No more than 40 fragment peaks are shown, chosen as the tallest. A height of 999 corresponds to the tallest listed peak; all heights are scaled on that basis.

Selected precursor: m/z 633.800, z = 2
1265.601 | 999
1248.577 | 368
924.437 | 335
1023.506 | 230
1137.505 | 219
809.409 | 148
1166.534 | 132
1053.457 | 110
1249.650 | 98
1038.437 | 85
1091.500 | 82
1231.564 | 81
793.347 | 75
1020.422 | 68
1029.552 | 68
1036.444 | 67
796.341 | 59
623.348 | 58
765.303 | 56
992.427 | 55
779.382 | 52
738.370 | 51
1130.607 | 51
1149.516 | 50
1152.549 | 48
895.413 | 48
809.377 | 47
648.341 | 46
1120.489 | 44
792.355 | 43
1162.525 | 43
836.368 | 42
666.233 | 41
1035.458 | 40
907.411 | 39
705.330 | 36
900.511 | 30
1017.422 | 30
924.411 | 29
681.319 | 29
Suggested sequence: NEVDADVINAGK plus a sodium ion in place of a proton (+21.982 Da), site not determined
Assignment confidence: 90%
Neutral mass: 1265.585 Da
Matched peaks:
| m/z | ion |
|---|---|
| 738.370 | y7 |
| 809.409 | y8 |
| 924.437 | y9 |
| 1023.506 | y10 |
| 1152.549 | y11 |
| 666.233 | b6 |
| 765.303 | b7 |
| 992.427 | b9 |
| 1120.489 | b11 |
| 907.411 | y9-NH3 |

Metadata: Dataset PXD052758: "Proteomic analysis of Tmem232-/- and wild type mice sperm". The sample was prepared from Mus musculus. The proteins were cleaved with trypsin. Recorded on timsTOF Pro. The software merged each recognised isotope cluster into one peak at charge 1.